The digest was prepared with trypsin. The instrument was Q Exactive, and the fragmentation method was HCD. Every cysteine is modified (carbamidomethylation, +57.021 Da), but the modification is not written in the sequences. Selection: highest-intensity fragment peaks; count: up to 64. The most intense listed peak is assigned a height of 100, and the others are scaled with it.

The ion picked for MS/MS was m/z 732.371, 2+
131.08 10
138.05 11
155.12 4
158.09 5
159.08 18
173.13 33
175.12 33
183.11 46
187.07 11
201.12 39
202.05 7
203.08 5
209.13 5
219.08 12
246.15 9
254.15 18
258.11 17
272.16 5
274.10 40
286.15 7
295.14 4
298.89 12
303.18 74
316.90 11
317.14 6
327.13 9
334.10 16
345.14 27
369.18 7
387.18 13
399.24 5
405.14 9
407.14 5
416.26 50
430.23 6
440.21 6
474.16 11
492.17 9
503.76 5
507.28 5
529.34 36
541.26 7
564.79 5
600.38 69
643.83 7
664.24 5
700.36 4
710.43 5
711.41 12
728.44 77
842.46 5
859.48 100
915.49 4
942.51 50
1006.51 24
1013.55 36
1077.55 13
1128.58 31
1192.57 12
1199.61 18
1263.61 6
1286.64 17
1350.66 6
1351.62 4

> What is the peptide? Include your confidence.
ISADAM(+15.99)MQALLGAR
ID confidence: 0.99

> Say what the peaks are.
131.08 is internal SA-CO | 158.09 is y1-NH3 | 159.08 is internal SA | 173.13 is a2 | 175.12 is y1 | 183.11 is b2-H2O | 187.07 is internal AD | 201.12 is b2 | 219.08 is internal AM(+15.99) | 246.15 is y2 | 254.15 is b3-H2O | 258.11 is internal ADA | 272.16 is b3 | 274.10 is internal SAD | 286.15 is y3-NH3 | 303.18 is y3 | 334.10 is internal DAM(+15.99) | 345.14 is internal SADA | 369.18 is b4-H2O | 387.18 is b4 | 399.24 is y4-NH3 | 405.14 is internal ADAM(+15.99) | 407.14 is internal M(+15.99)MQ | 416.26 is y4 | 440.21 is b5-H2O | 503.76 is y9^2 | 529.34 is y5 | 541.26 is b6-CH4SO | 600.38 is y6 | 711.41 is y7-NH3 | 728.44 is y7 | 842.46 is y8-NH3 | 859.48 is y8 | 942.51 is y9-CH4SO | 1006.51 is y9 | 1013.55 is y10-CH4SO | 1077.55 is y10 | 1128.58 is y11-CH4SO | 1192.57 is y11 | 1199.61 is y12-CH4SO | 1263.61 is y12 | 1286.64 is y13-CH4SO

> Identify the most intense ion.
At m/z 859.48 the ion is y8, which denotes the last 8 residues (MQALLGAR), charge 1+.